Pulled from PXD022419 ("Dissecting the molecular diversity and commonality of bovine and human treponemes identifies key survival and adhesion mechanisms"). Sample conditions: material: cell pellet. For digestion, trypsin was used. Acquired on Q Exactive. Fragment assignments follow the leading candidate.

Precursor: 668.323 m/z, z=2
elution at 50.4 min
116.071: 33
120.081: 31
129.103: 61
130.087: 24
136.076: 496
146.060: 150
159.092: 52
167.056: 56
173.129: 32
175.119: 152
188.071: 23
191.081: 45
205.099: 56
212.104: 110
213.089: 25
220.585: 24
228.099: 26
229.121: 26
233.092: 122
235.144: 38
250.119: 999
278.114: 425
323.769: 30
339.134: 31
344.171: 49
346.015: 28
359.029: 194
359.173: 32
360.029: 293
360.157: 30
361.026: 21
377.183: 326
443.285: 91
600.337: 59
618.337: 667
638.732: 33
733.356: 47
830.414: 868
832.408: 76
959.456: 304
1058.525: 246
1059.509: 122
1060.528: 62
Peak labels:
175.119,y1 +R
618.337,y5
733.356,y6 +D
830.414,y7 +P
959.456,y8 +E
1058.525,y9 +V
278.114,b2 +NY
377.183,b3 +V
344.171,y2-NH3
359.173,b3-H2O
360.157,b3-NH3
250.119,a2
213.089,int PD
136.076,immonium Y
159.092,immonium W
Proposed peptide: NYVEPDGSLWR, almost certain
Calculated monoisotopic mass: 1334.6255 Da | Matched intensity: 71% | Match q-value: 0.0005 | Neutral mass: 1334.631 Da